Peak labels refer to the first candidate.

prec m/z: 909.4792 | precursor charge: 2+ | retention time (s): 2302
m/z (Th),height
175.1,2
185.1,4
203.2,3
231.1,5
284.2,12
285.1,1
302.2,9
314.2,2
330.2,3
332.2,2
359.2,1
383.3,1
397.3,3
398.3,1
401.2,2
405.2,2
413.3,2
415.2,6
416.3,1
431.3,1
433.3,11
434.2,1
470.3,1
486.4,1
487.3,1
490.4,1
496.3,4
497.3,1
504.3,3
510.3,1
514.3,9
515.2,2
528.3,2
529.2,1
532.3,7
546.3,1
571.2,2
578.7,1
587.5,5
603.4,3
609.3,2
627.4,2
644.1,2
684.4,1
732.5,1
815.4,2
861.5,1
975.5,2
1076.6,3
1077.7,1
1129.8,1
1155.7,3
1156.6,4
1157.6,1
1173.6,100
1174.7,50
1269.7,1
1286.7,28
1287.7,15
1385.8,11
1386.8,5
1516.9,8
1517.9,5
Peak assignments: 490.4 y4 | 603.4 y5 +L | 861.5 y7 +EE | 975.5 y8 +N | 1076.6 y9 +T | 1173.6 y10 +P | 587.5 y10^2+ | 1286.7 y11 +I | 1385.8 y12 +V | 1516.9 y13 +M | 203.2 b2 +TT | 302.2 b3 +V | 433.3 b4 +M | 532.3 b5 +V | 1155.7 y10-H2O | 1156.6 y10-NH3 | 185.1 b2-H2O | 284.2 b3-H2O | 415.2 b4-H2O | 514.3 b5-H2O | 627.4 b6-H2O | 504.3 a5 | 416.3 b4-H2O M+1 | 434.2 b4 M+1 | 515.2 b5-H2O M+1 | 1077.7 y9 M+1 | 1157.6 y10-NH3 M+1 | 1174.7 y10 M+1 | 1287.7 y11 M+1 | 1386.8 y12 M+1 | 1517.9 y13 M+1
Top hit: TTVMVIPTNEELMIAR
Match probability: 99%
Modifications: none; Theoretical neutral mass: 1816.9427 Da

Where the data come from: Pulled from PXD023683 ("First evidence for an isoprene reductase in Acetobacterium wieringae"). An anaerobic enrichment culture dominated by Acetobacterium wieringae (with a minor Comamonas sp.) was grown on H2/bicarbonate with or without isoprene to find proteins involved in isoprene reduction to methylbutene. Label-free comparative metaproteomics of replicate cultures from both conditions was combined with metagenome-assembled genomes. Recorded for this sample: organism: enrichment culture (Acetobacterium wieringae and Comamonas sp.); material: cells; medium: H2/bicarbonate minimal medium; treatment: isoprene; time: 10 days. Enzyme used for proteolysis: trypsin. The instrument in this experiment was Orbitrap Fusion Lumos; ions were fragmented by HCD. MS2 resolution: low (0.5 m/z tolerance).